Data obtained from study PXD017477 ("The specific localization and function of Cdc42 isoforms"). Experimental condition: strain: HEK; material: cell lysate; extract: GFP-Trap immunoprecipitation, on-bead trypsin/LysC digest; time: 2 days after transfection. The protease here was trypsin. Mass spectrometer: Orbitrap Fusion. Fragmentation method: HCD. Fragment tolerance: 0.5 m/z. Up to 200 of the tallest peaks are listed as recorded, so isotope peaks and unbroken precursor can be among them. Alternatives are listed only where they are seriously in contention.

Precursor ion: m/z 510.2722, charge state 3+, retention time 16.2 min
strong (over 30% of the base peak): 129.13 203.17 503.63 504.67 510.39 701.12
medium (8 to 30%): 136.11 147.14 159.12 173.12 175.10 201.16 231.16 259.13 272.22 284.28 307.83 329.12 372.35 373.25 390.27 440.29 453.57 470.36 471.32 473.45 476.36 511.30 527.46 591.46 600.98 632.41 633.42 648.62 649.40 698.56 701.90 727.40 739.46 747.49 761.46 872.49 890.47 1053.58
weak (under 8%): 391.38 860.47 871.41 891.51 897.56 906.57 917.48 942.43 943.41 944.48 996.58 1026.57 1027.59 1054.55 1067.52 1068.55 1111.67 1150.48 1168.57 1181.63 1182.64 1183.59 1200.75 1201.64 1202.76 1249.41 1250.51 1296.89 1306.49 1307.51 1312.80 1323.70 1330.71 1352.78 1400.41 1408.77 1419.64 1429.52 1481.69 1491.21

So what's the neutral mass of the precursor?
The neutral mass is 1527.795 Da, from (m/z − 1.00728) × 3.

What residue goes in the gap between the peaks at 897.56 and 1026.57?
Subtraction gives 129.01, which matches the residue mass of glutamate (E) (129.04).

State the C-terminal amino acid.
R, arginine.

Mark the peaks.
136.11 = immonium Y, 175.10 = y1, 329.12 = b3, 372.35 = y6-H2O^2 or y3-H2O, 373.25 = y3-NH3, 390.27 = y3, 391.38 = y3 iso1, 440.29 = b7-H2O^2, 476.36 = b4, 504.67 = precursor-H2O^3, 527.46 = y8^2, 600.98 = y9^2, 632.41 = y5, 701.12 = y11^2, 761.46 = y6, 872.49 = y7-H2O, 890.47 = y7, 891.51 = y7 iso1, 897.56 = b7, 1026.57 = b8, 1027.59 = b8 iso1, 1053.58 = y8, 1054.55 = y8 iso1, 1182.64 = y9-H2O, 1183.59 = y9-H2O iso1, 1200.75 = y9, 1201.64 = y9 iso1

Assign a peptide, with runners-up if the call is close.
- KSIFYEEELSKR (prob. 99%)

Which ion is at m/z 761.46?
The m/z 761.46 peak is y6, meaning the last 6 residues (EELSKR), charge 1+.

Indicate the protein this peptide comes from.
Serine/threonine-protein kinase MRCK alpha (CDC42BPA, Q5VT25), residues 696 to 707.